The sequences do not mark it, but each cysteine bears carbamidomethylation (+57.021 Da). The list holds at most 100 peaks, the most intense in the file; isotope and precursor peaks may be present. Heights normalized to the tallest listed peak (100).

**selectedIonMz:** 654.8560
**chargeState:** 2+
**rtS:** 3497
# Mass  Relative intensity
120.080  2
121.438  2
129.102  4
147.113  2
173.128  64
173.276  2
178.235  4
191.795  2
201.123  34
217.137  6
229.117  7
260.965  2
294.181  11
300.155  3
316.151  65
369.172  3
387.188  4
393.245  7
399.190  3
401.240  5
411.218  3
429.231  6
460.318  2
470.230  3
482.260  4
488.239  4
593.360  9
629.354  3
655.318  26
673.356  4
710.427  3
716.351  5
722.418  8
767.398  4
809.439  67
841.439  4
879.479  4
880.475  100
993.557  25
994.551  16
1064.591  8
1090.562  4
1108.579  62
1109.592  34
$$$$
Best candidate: SLDLASESLVFK
Assignment confidence: very strong
Chemical formula: C59H97N13O20; Matched intensity: 84%; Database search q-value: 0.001; Organism: Drosophila melanogaster; Stretches of unproven order: S1-L2, S8-L9
Interpreted peaks: 147.113 (y1) | 294.181 (y2) | 393.245 (y3) | 593.360 (y5) | 722.418 (y6) | 809.439 (y7) | 880.475 (y8) | 993.557 (y9) | 1108.579 (y10) | 201.123 (b2) | 316.151 (b3) | 429.231 (b4) | 716.351 (b7) | 129.102 (y1-H2O) | 1090.562 (y10-H2O) | 411.218 (b4-H2O) | 482.260 (b5-H2O) | 173.128 (a2) | 401.240 (a4) | 229.117 (internal LD) | 300.155 (internal DLA) | 387.188 (internal DLAS) | 120.080 (immonium F) | 1109.592 (y10 iso1)

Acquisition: The sample was taken from Drosophila melanogaster. Affinity purification coupled to mass spectrometry was used to identify proteins associated with four Polycomb Response Element DNA-binding factors (Combgap, Psq, Zeste and Adf1) in Drosophila. Nuclear extracts from S2 cells were immunoprecipitated with polyclonal antibodies against each factor or with non-immune rabbit IgG as a control, each in triplicate. Recorded for this sample: strain: S2 cells; material: nuclear extract; extract: immunoprecipitation eluate. The sample was digested using trypsin. Run on Orbitrap Fusion Lumos.